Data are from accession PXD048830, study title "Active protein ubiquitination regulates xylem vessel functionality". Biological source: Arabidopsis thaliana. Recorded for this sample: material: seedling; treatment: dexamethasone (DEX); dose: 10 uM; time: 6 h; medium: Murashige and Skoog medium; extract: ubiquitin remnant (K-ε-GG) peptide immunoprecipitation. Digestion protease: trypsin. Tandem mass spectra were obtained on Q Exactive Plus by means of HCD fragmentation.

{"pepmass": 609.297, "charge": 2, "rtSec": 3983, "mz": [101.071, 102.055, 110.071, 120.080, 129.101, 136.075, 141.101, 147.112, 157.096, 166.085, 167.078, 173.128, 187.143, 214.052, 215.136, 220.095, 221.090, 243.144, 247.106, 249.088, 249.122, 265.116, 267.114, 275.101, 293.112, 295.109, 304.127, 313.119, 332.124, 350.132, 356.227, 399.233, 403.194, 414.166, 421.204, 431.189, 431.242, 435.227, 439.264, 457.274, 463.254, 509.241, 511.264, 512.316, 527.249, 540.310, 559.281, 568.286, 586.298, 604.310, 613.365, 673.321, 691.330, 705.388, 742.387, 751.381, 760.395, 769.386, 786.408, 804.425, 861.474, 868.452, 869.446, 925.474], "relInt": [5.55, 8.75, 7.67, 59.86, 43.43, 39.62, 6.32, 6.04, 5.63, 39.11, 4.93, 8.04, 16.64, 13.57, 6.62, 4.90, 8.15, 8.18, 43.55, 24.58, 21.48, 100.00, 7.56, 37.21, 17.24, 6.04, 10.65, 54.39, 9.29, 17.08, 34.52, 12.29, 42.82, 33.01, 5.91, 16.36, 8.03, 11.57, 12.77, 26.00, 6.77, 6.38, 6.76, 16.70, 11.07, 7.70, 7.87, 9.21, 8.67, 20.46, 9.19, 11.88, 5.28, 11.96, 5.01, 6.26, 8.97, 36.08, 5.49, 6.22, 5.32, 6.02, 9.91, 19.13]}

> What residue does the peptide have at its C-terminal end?
F, phenylalanine.

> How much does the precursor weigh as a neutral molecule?
Neutral mass: 1216.579 Da; formula: (m/z − 1.00728) × 2.

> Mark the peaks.
y1 at 166.085, y2 at 313.119, y3 at 414.166, y4 at 527.249, y5 at 769.386, y6 at 868.452, y7 at 925.474, b2 at 293.112, b3 at 350.132, b5 at 691.330, b6 at 804.425, y2-CH4SO at 249.122, y2-H2O at 295.109, y4-CH4SO at 463.254, y4-H2O at 509.241, y5-CH4SO at 705.388, y5-H2O at 751.381, y7-CH4SO at 861.474, b2-H2O at 275.101, b3-H2O at 332.124, b4-H2O at 431.189, b5-H2O at 673.321, b6-H2O at 786.408, a1 at 102.055, a2 at 265.116, internal GV-CO at 129.101, internal GV at 157.096, internal LT-CO at 187.143, internal LT at 215.136, internal YG at 221.090, internal TM(+15.99) at 249.088, internal K(+114.04)L at 356.227, internal GVK(+114.04) at 399.233, internal K(+114.04)LT-H2O at 439.264, internal K(+114.04)LT at 457.274, internal GVK(+114.04)L at 512.316, internal K(+114.04)LTM(+15.99) at 604.310, imm F at 120.080, imm Y at 136.075

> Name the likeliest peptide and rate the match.
EYGVK(+114.04)LTM(+15.99)F
ID confidence: 0.99
Could also be: none

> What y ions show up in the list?
y1, y2, y3, y4, y5, y6 and y7.

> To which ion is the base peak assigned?
The signal at m/z 265.116 is annotated a2: the first 2 residues (EY), charge 1+, minus CO.

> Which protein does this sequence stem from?
Phosphoenolpyruvate carboxylase 2 (PPC2, Q5GM68), residues 623 to 631 (not unique: other genes encoding it, 5).

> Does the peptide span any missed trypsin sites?
Missed cleavages: none.